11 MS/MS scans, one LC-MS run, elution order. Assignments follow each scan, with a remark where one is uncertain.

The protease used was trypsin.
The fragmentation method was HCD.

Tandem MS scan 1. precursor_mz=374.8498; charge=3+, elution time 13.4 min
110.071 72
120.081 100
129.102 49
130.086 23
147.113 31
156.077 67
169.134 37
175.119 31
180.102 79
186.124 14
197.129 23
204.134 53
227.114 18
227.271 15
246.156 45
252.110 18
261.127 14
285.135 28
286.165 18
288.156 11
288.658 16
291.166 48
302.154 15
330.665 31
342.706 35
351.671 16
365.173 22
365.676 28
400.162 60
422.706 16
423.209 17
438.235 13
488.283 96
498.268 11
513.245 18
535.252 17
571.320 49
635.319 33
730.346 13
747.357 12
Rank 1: FHDIPNTAAH
How sure: secure
Formula: C50H71N15O15
Calculated monoisotopic mass: 1121.5254 Da
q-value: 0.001
Order taken from the database: F1-H2, P5-A8
Peaks accounted for:
mz,ion
110.07,imm H
120.08,imm F
156.08,y1
227.11,y2
285.14,b2
400.16,b3
513.25,b4

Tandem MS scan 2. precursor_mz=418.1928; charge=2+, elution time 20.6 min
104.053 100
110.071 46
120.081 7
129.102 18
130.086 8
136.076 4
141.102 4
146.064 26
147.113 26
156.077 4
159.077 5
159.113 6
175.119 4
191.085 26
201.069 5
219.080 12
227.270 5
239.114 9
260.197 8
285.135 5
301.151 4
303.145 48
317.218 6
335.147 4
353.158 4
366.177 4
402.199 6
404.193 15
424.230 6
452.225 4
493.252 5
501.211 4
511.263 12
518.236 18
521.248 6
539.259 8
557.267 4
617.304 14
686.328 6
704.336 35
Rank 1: MSVNTHF
How sure: secure
Formula: C36H54N10O11S
Calculated monoisotopic mass: 834.3694 Da
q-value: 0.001
Order taken from the database: H6-F7
Peaks accounted for:
mz,ion
104.05,imm M
110.07,imm H
120.08,imm F
191.09,a2
201.07,b2-H2O
219.08,b2
239.11,TH internal
285.14,y2-H2O
301.15,SVN internal
303.15,y2
335.15,NTH-H2O internal
353.16,NTH internal
402.20,SVNT internal
404.19,y3
452.23,VNTH internal
501.21,y4-NH3
518.24,y4
617.30,y5
686.33,y6-H2O
704.34,y6

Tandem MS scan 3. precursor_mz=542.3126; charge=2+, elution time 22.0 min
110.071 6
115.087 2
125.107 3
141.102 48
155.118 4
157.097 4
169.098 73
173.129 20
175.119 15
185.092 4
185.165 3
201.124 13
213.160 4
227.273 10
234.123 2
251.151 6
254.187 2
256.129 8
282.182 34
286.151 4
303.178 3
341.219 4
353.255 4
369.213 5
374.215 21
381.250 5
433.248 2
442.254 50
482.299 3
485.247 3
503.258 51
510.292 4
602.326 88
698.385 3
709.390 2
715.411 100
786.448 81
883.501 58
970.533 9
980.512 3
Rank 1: LSPALVEAQR
How sure: secure
Formula: C47H82N14O15
Calculated monoisotopic mass: 1082.6084 Da
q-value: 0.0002
Order taken from the database: none
Peaks accounted for:
mz,ion
141.10,PA-CO internal
157.10,SP-CO internal
169.10,PA internal
173.13,a2
175.12,y1
185.09,SP internal
185.17,LV-CO internal
201.12,b2
213.16,LV internal
256.13,SPA internal
282.18,PAL internal
286.15,y2-NH3
303.18,y2
341.22,a4
369.21,b4
374.22,y3
381.25,PALV internal
433.25,y8-H2O++
442.25,y8++
482.30,b5
485.25,y4-H2O
503.26,y4
510.29,PALVE internal
602.33,y5
698.39,y6-NH3
715.41,y6
786.45,y7
883.50,y8
970.53,y9

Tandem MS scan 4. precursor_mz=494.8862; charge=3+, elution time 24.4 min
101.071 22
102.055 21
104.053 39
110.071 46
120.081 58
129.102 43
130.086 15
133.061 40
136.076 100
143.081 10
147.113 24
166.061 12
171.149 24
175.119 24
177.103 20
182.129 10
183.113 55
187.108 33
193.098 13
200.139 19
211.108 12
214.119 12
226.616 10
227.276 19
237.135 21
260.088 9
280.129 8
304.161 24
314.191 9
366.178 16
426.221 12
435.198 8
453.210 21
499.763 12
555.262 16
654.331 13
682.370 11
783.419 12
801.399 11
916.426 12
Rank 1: SGMAGYDFVEHNR
How sure: probable
Formula: C63H91N19O21S
Calculated monoisotopic mass: 1481.6358 Da
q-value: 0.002
Order taken from the database: S1-Y6, H11-N12
Peaks accounted for:
mz,ion
102.06,imm E
104.05,imm M
110.07,imm H
120.08,imm F
136.08,imm Y
175.12,y1
366.18,VEH internal
426.22,y3
555.26,y4
654.33,y5
801.40,y6
916.43,y7

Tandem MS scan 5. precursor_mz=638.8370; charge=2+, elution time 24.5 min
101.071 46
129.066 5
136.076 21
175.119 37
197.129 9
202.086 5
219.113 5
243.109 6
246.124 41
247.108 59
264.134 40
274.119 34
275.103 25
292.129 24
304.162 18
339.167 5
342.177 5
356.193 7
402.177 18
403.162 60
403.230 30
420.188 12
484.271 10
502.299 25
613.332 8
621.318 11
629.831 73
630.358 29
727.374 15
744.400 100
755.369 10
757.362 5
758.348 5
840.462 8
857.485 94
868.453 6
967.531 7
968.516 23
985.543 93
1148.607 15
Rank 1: QYQLNQVVER
How sure: secure
Formula: C55H89N17O18
Calculated monoisotopic mass: 1275.6571 Da
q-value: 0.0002
Order taken from the database: none
Peaks accounted for:
mz,ion
101.07,a1
136.08,imm Y
175.12,y1
243.11,NQ internal
264.13,a2
274.12,b2-H2O
275.10,b2-NH3
292.13,b2
304.16,y2
342.18,NQV internal
356.19,QLN internal
402.18,b3-H2O
403.16,b3-NH3
403.23,y3
420.19,b3
484.27,y8-H2O++
502.30,y4
613.33,y5-NH3
629.83,precursor-H2O++
630.36,y5
727.37,y6-NH3
744.40,y6
757.36,b6-H2O
758.35,b6-NH3
840.46,y7-NH3
857.49,y7
967.53,y8-H2O
968.52,y8-NH3
985.54,y8
1148.61,y9

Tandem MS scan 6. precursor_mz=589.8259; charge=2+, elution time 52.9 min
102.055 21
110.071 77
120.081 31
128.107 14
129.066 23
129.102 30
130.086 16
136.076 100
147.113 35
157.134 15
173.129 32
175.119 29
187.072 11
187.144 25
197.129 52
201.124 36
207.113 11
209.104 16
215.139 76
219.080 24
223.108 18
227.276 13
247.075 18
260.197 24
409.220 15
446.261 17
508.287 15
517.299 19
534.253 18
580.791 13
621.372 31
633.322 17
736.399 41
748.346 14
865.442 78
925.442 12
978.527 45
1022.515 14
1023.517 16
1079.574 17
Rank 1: VTIEDLVAYR
How sure: secure
Formula: C53H87N13O17
Calculated monoisotopic mass: 1177.6343 Da
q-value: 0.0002
Order taken from the database: A8-Y9
Peaks accounted for:
mz,ion
102.06,imm E
136.08,imm Y
173.13,a2
175.12,y1
201.12,b2
409.22,y3
508.29,y4
621.37,y5
736.40,y6
865.44,y7
978.53,y8
1079.57,y9

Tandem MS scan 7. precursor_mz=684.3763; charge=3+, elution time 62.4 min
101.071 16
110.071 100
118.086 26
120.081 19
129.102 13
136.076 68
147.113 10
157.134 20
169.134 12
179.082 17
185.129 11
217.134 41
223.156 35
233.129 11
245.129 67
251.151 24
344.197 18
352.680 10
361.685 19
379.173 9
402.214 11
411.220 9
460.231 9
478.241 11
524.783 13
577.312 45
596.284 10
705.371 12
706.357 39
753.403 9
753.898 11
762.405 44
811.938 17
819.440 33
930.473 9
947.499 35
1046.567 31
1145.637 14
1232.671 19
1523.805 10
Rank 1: LAPFVPGHSVVQIEGMLTR
How sure: secure
Formula: C93H151N25O25S
Calculated monoisotopic mass: 2050.1034 Da
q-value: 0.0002
Order taken from the database: L1-A2, P3-F4, P6-S9, G15-R19
Peaks accounted for:
mz,ion
101.07,imm Q
110.07,imm H
120.08,imm F
157.13,a2
185.13,b2
217.13,PF-CO internal
245.13,PF internal
344.20,PFV internal
379.17,PGHS internal
478.24,PGHSV internal
577.31,y5
705.37,y13-NH3++
706.36,y6
753.40,y14-H2O++
753.90,y14-NH3++
762.41,y14++
811.94,y15++
930.47,y8-NH3
947.50,y8
1046.57,y9
1145.64,y10
1232.67,b12
1523.81,y14

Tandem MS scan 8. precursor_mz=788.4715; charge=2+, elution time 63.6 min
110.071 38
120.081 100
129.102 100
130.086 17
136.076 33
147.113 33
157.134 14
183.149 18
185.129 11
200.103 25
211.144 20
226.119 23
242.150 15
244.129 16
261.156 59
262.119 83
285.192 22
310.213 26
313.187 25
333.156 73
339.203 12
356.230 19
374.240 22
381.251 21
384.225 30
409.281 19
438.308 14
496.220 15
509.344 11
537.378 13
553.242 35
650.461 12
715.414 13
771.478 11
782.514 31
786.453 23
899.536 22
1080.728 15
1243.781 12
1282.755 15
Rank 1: (carb)-AFAYGLKPIVVINK
How sure: probable
Formula: C76H122N18O18
Calculated monoisotopic mass: 1574.9184 Da
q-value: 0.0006
Order taken from the database: A1-F2, L6-K7, P8-V11
Peaks accounted for:
mz,ion
120.08,imm F
129.10,y1-H2O
130.09,y1-NH3
136.08,imm Y
147.11,y1
183.15,PI-CO internal
211.14,PI internal
244.13,y2-NH3
261.16,y2
262.12,b2
310.21,PIV internal
333.16,b3
356.23,y3-H2O
374.24,y3
409.28,PIVV internal
438.31,KPIV internal
496.22,b4
553.24,b5
715.41,b13++
782.51,y7
1243.78,y11

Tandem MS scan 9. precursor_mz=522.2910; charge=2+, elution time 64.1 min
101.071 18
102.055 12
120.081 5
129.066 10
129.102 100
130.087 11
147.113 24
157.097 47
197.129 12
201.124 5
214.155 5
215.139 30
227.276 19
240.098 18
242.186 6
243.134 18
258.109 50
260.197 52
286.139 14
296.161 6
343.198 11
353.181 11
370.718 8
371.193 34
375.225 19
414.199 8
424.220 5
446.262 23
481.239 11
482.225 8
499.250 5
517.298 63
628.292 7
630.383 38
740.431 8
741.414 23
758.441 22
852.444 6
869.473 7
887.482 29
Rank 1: (carb)-LEQIAADIK
How sure: probable
Formula: C45H78N12O16
Calculated monoisotopic mass: 1042.5659 Da
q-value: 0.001
Order taken from the database: none
Peaks accounted for:
mz,ion
101.07,imm Q
102.06,imm E
129.10,a1
130.09,y1-NH3
147.11,y1
157.10,b1
240.10,EQ-H2O internal
242.19,y2-H2O
258.11,EQ internal
260.20,y2
286.14,b2
353.18,EQI-H2O internal
370.72,y7-H2O++
371.19,EQI internal
375.23,y3
414.20,b3
446.26,y4
517.30,y5
630.38,y6
740.43,y7-H2O
741.41,y7-NH3
758.44,y7
869.47,y8-H2O
887.48,y8

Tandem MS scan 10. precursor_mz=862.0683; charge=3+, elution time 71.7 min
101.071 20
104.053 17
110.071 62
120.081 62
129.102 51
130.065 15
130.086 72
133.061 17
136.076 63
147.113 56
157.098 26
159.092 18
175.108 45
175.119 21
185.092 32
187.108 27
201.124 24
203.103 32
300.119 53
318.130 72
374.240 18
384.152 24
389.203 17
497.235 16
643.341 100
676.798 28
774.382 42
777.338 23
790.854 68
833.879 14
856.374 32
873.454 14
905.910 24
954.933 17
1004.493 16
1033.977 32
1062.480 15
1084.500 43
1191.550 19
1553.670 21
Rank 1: TTDVTGTIELPEGVEMVMPGDNIK with a calcium ion in place of two protons (+37.947 Da) (unlocalised)
How sure: probable
Peaks accounted for:
mz,ion
104.05,imm M
129.10,y1-H2O
130.09,y1-NH3
147.11,y1
157.10,GV internal
175.11,a2
185.09,b2-H2O
201.12,VT internal
203.10,b2
300.12,b3-H2O
318.13,b3
374.24,y3
384.15,PGDN internal
497.24,PGDNI internal
643.34,y6
774.38,y7
777.34,y14++
833.88,y15++
873.45,y8
1004.49,y9
1033.98,y19++
1084.50,y20++
1191.55,y22++
1553.67,y14

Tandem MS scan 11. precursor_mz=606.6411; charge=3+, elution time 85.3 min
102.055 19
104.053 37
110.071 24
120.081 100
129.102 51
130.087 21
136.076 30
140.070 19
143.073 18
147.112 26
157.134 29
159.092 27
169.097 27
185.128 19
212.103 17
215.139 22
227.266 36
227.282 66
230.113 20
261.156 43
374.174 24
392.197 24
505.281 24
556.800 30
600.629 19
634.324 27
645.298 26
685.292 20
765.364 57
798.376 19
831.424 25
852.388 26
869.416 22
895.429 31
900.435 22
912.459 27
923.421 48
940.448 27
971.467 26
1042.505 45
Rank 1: none found